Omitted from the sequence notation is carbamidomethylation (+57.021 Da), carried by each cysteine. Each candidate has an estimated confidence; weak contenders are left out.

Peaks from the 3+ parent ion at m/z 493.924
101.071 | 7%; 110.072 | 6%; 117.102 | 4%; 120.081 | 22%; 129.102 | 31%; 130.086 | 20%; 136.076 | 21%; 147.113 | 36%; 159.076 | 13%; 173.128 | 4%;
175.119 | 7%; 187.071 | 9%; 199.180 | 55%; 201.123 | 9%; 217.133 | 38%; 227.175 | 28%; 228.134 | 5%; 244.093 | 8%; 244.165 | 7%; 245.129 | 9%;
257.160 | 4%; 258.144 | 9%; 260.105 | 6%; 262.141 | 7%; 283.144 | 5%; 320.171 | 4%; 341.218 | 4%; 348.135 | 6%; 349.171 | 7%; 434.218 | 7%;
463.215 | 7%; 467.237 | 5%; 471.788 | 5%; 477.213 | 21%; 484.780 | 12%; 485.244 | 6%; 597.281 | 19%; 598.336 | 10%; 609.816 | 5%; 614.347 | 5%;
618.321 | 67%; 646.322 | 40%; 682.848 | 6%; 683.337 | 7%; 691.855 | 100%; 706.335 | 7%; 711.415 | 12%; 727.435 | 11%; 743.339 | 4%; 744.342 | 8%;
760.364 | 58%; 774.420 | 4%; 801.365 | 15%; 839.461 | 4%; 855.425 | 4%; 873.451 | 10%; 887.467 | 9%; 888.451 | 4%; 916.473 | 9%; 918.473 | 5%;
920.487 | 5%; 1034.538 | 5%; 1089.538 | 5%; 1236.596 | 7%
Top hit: PFYRPLGSVNSDK, 0.99
Modified residues: none
Molecular formula: C67H102N18O20
Calculated monoisotopic mass: 1478.7518 Da
Explained intensity: 46%
Cleavages seen: 8 of 12
Protein match: PALM2-AKAP2 fusion protein (PALM2AKAP2, Q9Y2D5)
Species: Homo sapiens
Peak identities:
147.113 y1+
262.141 y2+
349.171 y3+
463.215 y4+
706.335 y7+
916.473 y9+
618.321 y11++
691.855 y12++
245.129 b2+
609.816 b11++
129.102 y1-H2O+
130.086 y1-NH3+
682.848 y12-H2O++
683.337 y12-NH3++
217.133 a2+
258.144 internal-LGS
320.171 internal-YR
467.237 internal-FYR
120.081 imm. F
136.076 imm. Y

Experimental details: Source organism: Homo sapiens. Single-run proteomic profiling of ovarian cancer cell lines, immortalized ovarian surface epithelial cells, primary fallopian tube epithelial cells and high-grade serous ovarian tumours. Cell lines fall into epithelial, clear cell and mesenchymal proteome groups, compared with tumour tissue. Sample details: material: cell line; strain: 59M. For digestion, trypsin was used. Fragmentation: HCD.